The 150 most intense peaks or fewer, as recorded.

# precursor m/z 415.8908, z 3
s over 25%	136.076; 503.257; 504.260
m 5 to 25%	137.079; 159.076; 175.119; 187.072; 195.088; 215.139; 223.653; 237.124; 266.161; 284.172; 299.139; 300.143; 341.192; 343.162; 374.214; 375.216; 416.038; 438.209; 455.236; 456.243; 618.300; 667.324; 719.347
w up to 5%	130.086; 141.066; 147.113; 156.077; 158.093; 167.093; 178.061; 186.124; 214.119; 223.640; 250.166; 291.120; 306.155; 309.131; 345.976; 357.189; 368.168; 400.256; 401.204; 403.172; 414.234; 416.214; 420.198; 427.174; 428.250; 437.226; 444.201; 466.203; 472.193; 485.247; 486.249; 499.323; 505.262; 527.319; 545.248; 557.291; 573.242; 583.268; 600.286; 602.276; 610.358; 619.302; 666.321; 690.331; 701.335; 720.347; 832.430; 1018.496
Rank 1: VKGEITYNGHK (almost certain, 99%)
Modifications: none | Theoretical neutral mass: 1244.6513 Da | Bonds covered: 8 of 10 | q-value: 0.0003 | Precursor neutral mass: 1244.651 Da | Order not shown by the fragments: V1-K2, G3-E4
Identified fragments:
imm Y: 136.08
y6+: 719.35
y5+: 618.30
y4+: 455.24
imm Y isotope: 137.08
internal-GH: 195.09
y2-H2O+: 266.16
y2+: 284.17
y3+: 341.19
internal-GE: 187.07
y4-NH3+: 438.21
y4+ isotope: 456.24
internal-IT: 215.14
internal-GE-CO: 159.08
b5+: 527.32
b4+: 414.23
internal-KGEI: 428.25
y7+: 832.43
internal-NGH: 309.13
b6-H2O+: 610.36
y6-H2O+: 701.34
y1+: 147.11
a5+: 499.32
internal-GEIT: 401.20
y6+ isotope: 720.35
y9+: 1018.50
internal-GH-CO: 167.09
internal-YNGH: 472.19
y5+ isotope: 619.30
y4-H2O+: 437.23
y1-NH3+: 130.09
internal-KG: 186.12

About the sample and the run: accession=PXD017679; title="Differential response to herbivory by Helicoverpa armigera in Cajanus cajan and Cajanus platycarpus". The specimen is from Cajanus cajan. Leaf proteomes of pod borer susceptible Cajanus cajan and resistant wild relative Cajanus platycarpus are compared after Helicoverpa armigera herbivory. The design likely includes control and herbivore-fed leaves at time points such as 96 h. Experimental condition: material: leaf. Digestion: trypsin. Mass spectrometer: Q Exactive HF.